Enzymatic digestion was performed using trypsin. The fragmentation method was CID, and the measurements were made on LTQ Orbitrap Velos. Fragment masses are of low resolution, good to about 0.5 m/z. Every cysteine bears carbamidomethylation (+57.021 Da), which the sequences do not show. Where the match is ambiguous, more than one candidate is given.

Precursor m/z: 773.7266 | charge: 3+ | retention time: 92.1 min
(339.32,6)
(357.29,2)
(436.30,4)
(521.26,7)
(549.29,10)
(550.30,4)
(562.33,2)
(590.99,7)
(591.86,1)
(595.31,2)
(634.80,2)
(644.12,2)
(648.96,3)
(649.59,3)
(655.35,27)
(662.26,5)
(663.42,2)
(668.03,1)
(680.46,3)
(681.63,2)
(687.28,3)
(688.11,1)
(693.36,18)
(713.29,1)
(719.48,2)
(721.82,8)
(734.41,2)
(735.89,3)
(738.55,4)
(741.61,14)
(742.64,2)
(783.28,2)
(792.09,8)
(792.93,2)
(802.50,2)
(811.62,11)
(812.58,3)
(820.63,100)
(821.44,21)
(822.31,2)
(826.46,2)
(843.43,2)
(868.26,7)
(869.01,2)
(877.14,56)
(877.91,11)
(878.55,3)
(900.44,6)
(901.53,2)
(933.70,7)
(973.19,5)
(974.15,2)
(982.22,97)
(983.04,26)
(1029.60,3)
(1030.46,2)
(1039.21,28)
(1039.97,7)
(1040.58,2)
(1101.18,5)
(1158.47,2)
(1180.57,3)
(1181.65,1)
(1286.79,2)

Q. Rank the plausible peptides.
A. ELNPILGTGEDPEKWNELHK (near certain)

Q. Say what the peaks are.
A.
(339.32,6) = b3-H2O
(357.29,2) = unknown
(436.30,4) = b4-H2O
(521.26,7) = unknown
(549.29,10) = b5-H2O
(550.30,4) = unknown
(562.33,2) = unknown
(590.99,7) = y9²⁺
(591.86,1) = unknown
(595.31,2) = unknown
(634.80,2) = unknown
(644.12,2) = unknown
(648.96,3) = unknown
(649.59,3) = unknown
(655.35,27) = y17³⁺
(662.26,5) = unknown
(663.42,2) = unknown
(668.03,1) = unknown
(680.46,3) = b6
(681.63,2) = unknown
(687.28,3) = unknown
(688.11,1) = unknown
(693.36,18) = y18³⁺
(713.29,1) = unknown
(719.48,2) = unknown
(721.82,8) = unknown
(734.41,2) = unknown
(735.89,3) = unknown
(738.55,4) = unknown
(741.61,14) = y12²⁺
(742.64,2) = unknown
(783.28,2) = unknown
(792.09,8) = y13²⁺
(792.93,2) = unknown
(802.50,2) = unknown
(811.62,11) = y14-H2O²⁺
(812.58,3) = unknown
(820.63,100) = y14²⁺
(821.44,21) = unknown
(822.31,2) = unknown
(826.46,2) = unknown
(843.43,2) = unknown
(868.26,7) = unknown
(869.01,2) = unknown
(877.14,56) = y15²⁺
(877.91,11) = unknown
(878.55,3) = b9-NH3
(900.44,6) = unknown
(901.53,2) = unknown
(933.70,7) = y16²⁺
(973.19,5) = unknown
(974.15,2) = unknown
(982.22,97) = y17²⁺
(983.04,26) = unknown
(1029.60,3) = unknown
(1030.46,2) = unknown
(1039.21,28) = y18²⁺
(1039.97,7) = unknown
(1040.58,2) = unknown
(1101.18,5) = unknown
(1158.47,2) = unknown
(1180.57,3) = y9
(1181.65,1) = y9 13C
(1286.79,2) = unknown

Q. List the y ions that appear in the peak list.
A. y9, y12, y13, y14, y15, y16, y17 and y18.

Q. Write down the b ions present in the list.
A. b6.

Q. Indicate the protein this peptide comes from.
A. L-lactate dehydrogenase (Ldh, Q95028), residues 213 to 232 (shared; other genes: 1).